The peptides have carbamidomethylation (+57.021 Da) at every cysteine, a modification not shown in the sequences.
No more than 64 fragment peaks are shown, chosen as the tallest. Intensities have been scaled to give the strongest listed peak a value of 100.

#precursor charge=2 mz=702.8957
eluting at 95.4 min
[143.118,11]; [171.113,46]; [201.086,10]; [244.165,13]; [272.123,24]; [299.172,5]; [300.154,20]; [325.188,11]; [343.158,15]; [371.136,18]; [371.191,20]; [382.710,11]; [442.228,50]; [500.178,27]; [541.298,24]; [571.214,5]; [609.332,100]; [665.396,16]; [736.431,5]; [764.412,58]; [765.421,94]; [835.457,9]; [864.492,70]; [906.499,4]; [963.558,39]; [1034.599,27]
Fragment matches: 609.33 y5 | 765.42 y7 +GV | 864.49 y8 +V | 963.56 y9 +V | 1034.60 y10 +A | 171.11 b2 +VA | 300.15 b3 +E | 371.19 b4 +A | 442.23 b5 +A | 541.30 b6 +V | 143.12 a2 | 201.09 int. AE | 272.12 int. AEA | 343.16 int. AEAA
Matches:
1. VAEAAVVGVPHDIK	toss-up, 50%
2. VAEAAVVGVPHDLK	toss-up, 50%

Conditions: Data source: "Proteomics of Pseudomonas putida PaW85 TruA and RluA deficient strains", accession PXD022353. The material is from Pseudomonas putida KT2440. Conditions of this sample: strain: PaW85 (KT2440 isogenic); material: whole cells; genotype: truA deletion; medium: M9 glucose + casamino acids; time: mid-log phase. Protease used: trypsin. Instrument | LTQ Orbitrap XL.